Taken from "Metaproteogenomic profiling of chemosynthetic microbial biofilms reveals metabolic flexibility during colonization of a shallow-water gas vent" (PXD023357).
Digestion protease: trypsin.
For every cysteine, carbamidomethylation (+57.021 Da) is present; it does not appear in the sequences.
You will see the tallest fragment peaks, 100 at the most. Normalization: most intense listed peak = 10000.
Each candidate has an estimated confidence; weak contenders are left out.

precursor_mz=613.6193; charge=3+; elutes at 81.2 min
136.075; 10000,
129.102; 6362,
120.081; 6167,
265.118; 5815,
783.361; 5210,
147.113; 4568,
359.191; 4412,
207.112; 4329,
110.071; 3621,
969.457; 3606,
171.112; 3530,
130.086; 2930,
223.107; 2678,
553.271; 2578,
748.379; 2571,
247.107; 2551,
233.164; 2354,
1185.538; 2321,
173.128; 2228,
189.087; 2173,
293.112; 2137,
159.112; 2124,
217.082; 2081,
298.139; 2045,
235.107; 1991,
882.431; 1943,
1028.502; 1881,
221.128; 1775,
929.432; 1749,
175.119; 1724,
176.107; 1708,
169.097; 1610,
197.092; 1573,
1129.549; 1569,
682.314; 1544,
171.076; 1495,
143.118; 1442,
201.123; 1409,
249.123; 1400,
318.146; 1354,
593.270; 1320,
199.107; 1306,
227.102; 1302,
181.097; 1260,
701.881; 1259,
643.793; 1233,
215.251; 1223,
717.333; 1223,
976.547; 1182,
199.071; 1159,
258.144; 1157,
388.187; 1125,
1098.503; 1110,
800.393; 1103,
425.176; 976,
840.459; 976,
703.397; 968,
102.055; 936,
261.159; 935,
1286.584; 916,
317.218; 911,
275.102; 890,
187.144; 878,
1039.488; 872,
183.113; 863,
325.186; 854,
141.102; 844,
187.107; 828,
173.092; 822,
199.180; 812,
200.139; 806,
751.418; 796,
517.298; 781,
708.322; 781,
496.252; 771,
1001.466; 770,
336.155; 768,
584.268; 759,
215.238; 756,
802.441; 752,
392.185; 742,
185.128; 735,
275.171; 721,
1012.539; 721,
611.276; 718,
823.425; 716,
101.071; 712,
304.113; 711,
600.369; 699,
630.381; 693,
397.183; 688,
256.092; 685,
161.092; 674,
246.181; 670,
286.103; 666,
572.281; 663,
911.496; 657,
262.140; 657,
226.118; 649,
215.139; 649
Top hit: EYIFTSESVTEGHPDK - high
Mods: none; Matched intensity: 62%; Backbone bonds with an ion: 14 of 15; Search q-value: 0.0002; Precursor neutral mass: 1837.836 Da; Residues whose order the peaks leave open: E1-Y2
Assigned peaks:
m/z 102.055: a1
m/z 110.071: H immonium
m/z 120.081: F immonium
m/z 129.102: y1-H2O
m/z 130.086: y1-NH3
m/z 136.075: Y immonium
m/z 147.113: y1
m/z 159.112: internal SV-CO
m/z 161.092: internal TS-CO
m/z 169.097: internal SV-H2O
m/z 171.076: internal TS-H2O
m/z 173.128: internal VT-CO
m/z 183.113: internal VT-H2O
m/z 187.107: internal SV
m/z 189.087: internal TS
m/z 199.071: internal SE-H2O
m/z 201.123: internal VT
m/z 217.082: internal SE
m/z 221.128: internal FT-CO
m/z 233.164: internal IF-CO
m/z 249.123: internal FT
m/z 261.159: internal IF
m/z 262.140: y2
m/z 265.118: a2
m/z 275.102: b2-H2O
m/z 286.103: internal SES-H2O
m/z 293.112: b2
m/z 304.113: internal SES
m/z 318.146: internal FTS-H2O
m/z 336.155: internal FTS
m/z 359.191: y3
m/z 388.187: b3-H2O
m/z 392.185: y7++
m/z 425.176: internal TEGH
m/z 496.252: y4
m/z 553.271: b4
m/z 584.268: y11-H2O++
m/z 593.270: y11++
m/z 643.793: y12++
m/z 682.314: y6
m/z 708.322: y13-H2O++
m/z 717.333: y13++
m/z 783.361: y7
m/z 882.431: y8
m/z 969.457: y9
m/z 1098.503: y10
m/z 1185.538: y11
m/z 1286.584: b11